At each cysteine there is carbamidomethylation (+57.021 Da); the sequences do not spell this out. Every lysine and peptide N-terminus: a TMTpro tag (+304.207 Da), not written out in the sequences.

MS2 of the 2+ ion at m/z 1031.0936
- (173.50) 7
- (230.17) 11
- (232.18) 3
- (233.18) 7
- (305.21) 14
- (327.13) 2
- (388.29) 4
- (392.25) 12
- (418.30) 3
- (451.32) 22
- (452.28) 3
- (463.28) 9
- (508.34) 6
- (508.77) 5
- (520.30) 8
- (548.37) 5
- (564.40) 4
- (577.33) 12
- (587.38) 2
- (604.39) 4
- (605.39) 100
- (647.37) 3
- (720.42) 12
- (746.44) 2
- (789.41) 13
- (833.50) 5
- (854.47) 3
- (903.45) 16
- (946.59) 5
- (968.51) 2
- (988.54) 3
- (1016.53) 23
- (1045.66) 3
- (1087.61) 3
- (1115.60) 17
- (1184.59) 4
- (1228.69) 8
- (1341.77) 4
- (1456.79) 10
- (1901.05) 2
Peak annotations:
y1 +K 451.32
y2 +I 564.40
b1 +L 418.30
b3 +DN 647.37
b4 +V 746.44
cleaved tag 305.21
Top hit: LDNVLLDSEGHIK
Confidence: 0.90
Chemical formula: C79[13C]14H155N19[15N]4O28
Calculated monoisotopic mass: 2060.1763 Da
Precursor mass error: -1.8 ppm
Share of listed intensity explained: 12%
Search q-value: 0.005
Observed mass: 2060.173 Da
Residues the ladder does not order: D2-N3, L5-H11

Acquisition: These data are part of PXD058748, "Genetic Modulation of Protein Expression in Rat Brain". This sample is of Rattus norvegicus origin. Sample details: material: whole brain. The proteins underwent trypsin digestion. These are HCD spectra acquired on Orbitrap Fusion.